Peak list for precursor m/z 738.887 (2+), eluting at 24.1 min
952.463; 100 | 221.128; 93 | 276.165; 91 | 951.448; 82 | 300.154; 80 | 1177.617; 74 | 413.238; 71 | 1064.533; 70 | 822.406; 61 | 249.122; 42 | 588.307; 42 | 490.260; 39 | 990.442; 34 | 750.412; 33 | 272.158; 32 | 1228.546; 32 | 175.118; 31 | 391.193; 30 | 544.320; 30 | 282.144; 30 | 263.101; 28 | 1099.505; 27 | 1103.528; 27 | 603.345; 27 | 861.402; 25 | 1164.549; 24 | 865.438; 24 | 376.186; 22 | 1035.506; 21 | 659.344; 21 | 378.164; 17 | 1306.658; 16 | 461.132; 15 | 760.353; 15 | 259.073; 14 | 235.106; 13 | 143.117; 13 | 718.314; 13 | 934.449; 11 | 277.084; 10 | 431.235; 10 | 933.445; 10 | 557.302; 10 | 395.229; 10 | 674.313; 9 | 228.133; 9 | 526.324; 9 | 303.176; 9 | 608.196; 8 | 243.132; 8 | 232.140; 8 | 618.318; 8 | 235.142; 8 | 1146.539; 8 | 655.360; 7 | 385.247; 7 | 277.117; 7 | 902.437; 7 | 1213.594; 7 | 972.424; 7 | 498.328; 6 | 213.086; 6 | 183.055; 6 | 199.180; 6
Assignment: (ac)-KELLEYDLQQR, secure, 98%
Precursor neutral mass: 1475.759 Da
Stretches of unproven order: none
Assigned peaks:
952.463; 100 ? | 221.128; 93 ? | 276.165; 91 ? | 951.448; 82 y7 | 300.154; 80 b2 | 1177.617; 74 y9 | 413.238; 71 b3 | 1064.533; 70 y8 | 822.406; 61 y6 | 249.122; 42 ? | 588.307; 42 ? | 490.260; 39 ? | 990.442; 34 ? | 750.412; 33 ? | 272.158; 32 a2 | 1228.546; 32 ? | 175.118; 31 y1 | 391.193; 30 ? | 544.320; 30 y4 | 282.144; 30 b2-H2O | 263.101; 28 ? | 1099.505; 27 ? | 1103.528; 27 ? | 603.345; 27 ? | 861.402; 25 ? | 1164.549; 24 ? | 865.438; 24 ? | 376.186; 22 ? | 1035.506; 21 ? | 659.344; 21 y5 | 378.164; 17 ? | 1306.658; 16 y10 | 461.132; 15 ? | 760.353; 15 ? | 259.073; 14 ? | 235.106; 13 ? | 143.117; 13 a1 | 718.314; 13 ? | 934.449; 11 b7 iso1 | 277.084; 10 ? | 431.235; 10 y3 | 933.445; 10 b7 | 557.302; 10 ? | 395.229; 10 b3-H2O | 674.313; 9 ? | 228.133; 9 ? | 526.324; 9 b4 | 303.176; 9 y2 | 608.196; 8 ? | 243.132; 8 int EL | 232.140; 8 ? | 618.318; 8 ? | 235.142; 8 ? | 1146.539; 8 ? | 655.360; 7 b5 | 385.247; 7 a3 | 277.117; 7 ? | 902.437; 7 ? | 1213.594; 7 ? | 972.424; 7 ? | 498.328; 6 a4 | 213.086; 6 ? | 183.055; 6 ? | 199.180; 6 ?

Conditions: Sample origin: Homo sapiens. Proteolysis: trypsin. Method used for fragmentation: HCD.